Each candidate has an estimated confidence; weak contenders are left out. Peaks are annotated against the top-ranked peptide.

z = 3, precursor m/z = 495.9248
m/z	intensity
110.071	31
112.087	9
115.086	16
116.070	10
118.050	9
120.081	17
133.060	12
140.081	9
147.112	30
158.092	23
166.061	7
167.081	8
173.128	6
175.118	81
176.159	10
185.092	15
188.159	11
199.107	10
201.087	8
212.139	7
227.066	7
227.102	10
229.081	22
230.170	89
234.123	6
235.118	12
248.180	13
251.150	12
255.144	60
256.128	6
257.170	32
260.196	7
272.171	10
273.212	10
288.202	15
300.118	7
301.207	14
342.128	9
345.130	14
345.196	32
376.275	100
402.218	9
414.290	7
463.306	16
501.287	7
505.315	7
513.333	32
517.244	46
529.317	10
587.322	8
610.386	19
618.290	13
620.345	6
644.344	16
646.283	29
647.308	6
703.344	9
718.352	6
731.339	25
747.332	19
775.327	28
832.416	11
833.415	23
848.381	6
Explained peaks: 376.275 = y1, 230.170 = intact tag, 517.244 = b3, 257.170 = y2^2, 345.196 = b1, 513.333 = y2, 110.071 = immonium H, 646.283 = b4, 775.327 = b5, 747.332 = a5, 610.386 = y3, 618.290 = a4, 402.218 = b2
Candidates, best first: {"(+229.16)-N(+0.98)GDEETPHK(+229.16)": 0.99}
Mods: a TMT 6/10/11-plex tag on the N-terminus, deamidation on N1 and a TMT 6/10/11-plex tag on K9; Theoretical neutral mass: 1484.7513 Da; Precursor error: +0.9 ppm; Backbone bonds with an ion: 8 of 8; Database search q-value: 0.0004; Organism: Homo sapiens; Observed mass: 1484.753 Da; Order taken from the database: none

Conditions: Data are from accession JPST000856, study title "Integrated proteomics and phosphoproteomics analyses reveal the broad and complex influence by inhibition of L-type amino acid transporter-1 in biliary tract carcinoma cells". This one is from Homo sapiens. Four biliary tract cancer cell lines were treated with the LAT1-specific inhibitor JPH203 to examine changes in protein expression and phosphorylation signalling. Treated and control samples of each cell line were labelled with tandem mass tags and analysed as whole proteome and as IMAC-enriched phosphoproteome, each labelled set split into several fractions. Protease: trypsin. MS/MS acquired on Q Exactive.